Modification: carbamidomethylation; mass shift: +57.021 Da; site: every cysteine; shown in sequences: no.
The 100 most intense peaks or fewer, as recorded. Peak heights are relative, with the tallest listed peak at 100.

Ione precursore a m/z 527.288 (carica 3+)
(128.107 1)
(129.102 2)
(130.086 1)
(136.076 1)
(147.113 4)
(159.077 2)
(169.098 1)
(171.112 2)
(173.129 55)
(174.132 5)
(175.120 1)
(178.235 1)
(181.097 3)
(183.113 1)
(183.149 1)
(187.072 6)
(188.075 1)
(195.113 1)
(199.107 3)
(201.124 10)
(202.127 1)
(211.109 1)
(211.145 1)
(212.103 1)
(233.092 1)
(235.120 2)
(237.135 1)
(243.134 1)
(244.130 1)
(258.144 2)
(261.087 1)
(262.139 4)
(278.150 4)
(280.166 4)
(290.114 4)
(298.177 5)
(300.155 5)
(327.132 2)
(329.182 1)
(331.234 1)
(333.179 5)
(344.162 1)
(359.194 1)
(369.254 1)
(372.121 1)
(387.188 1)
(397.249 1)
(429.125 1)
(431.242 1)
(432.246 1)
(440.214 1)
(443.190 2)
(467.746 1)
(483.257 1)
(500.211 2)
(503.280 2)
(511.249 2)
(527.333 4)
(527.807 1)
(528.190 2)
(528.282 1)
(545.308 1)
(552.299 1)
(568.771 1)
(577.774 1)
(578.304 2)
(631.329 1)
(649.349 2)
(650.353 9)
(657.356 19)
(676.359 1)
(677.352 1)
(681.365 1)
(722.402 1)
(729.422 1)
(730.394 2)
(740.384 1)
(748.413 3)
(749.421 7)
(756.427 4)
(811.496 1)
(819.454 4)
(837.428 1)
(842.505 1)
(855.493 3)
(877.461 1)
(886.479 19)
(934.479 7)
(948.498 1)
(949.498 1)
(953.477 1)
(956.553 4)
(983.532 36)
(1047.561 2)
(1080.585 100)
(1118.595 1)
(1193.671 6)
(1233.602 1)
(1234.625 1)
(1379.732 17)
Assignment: SLGELPPHVFAVADK (0.99)
Chemical formula: C73H114N18O21 | Monoisotopic mass: 1578.8406 Da | Source protein: Myosin heavy chain 95F isoform X1 (LOC113500466, A0A7E5W9C5) | Location: 119-133 | Protein's organism: Trichoplusia ni | Observed mass: 1578.842 Da
Fragment matches: 147.113 y1; 262.139 y2; 333.179 y3; 432.246 y4; 503.280 y5; 650.353 y6; 749.421 y7; 886.479 y8; 983.532 y9; 1080.585 y10; 1193.671 y11; 1379.732 y13; 201.124 b2; 258.144 b3; 387.188 b4; 129.102 y1-H2O; 130.086 y1-NH3; 244.130 y2-H2O; 681.365 y13-H2O++; 183.113 b2-H2O; 173.129 a2; 359.194 a4; 159.077 int. GE-CO; 171.112 int. LG; 183.149 int. LP-CO; 187.072 int. GE; 195.113 int. PP; 211.145 int. LP; 235.120 int. PH; 237.135 int. HV; 243.134 int. EL; 300.155 int. LGE; 431.242 int. PPHV; 649.349 int. PPHVFA; 174.132 a2 iso1; 188.075 int. GE iso1; 202.127 b2 iso1

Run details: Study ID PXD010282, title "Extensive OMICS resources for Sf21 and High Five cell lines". The study's record names Spodoptera frugiperda and Trichoplusia ni. Conditions of this sample: strain: High Five; material: cells; extract: tryptic peptides, high pH reversed-phase prefractionated; method: MaxQuant Andromeda peak list, HCD FTMS. Protease: trypsin. Processing: isotope clusters collapsed and converted to charge 1; other peaks left as measured.